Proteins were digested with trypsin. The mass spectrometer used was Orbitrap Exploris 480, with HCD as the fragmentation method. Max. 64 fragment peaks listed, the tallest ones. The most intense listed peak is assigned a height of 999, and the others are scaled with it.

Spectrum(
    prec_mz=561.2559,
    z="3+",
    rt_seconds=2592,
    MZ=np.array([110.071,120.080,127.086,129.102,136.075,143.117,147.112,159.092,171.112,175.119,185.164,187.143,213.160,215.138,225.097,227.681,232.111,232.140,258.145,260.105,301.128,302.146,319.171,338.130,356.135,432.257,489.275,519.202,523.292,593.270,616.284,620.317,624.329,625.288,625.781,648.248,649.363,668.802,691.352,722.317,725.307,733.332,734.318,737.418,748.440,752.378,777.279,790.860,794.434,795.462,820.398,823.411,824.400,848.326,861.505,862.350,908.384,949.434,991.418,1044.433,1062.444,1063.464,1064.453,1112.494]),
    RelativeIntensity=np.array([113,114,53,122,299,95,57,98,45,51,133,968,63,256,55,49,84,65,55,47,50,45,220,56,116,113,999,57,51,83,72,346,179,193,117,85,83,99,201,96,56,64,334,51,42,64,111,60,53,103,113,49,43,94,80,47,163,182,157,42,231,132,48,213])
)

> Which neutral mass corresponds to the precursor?
1680.746 Da, from (m/z − 1.00728) × 3.

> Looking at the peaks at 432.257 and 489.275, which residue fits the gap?
Gap 57.018: glycine (G), residue mass 57.021.

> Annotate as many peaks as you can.
175.119 y1, 232.140 y2, 319.171 y3, 432.257 y4, 489.275 y5, 620.317 y6, 691.352 y7, 820.398 y8, 949.434 y9, 1112.494 y10, 625.288 y11^2, 668.802 y12^2, 734.318 y13^2, 790.860 y14^2, 215.138 b2, 733.332 b6, 991.418 b8, 1062.444 b9, 302.146 y3-NH3, 616.284 y11-H2O^2, 725.307 y13-H2O^2, 1044.433 b9-H2O, 187.143 a2, 143.117 int(GL-CO), 171.112 int(GL), 225.097 int(SH), 258.145 int(GLS), 260.105 int(AMG), 301.128 int(HY), 338.130 int(MSH-H2O), 356.135 int(MSH), 519.202 int(MSHY), 110.071 Imm-H, 136.075 Imm-Y

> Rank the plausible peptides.
TLMSHYEEAMGLSGR (99%)

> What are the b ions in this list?
b2, b6, b8 and b9.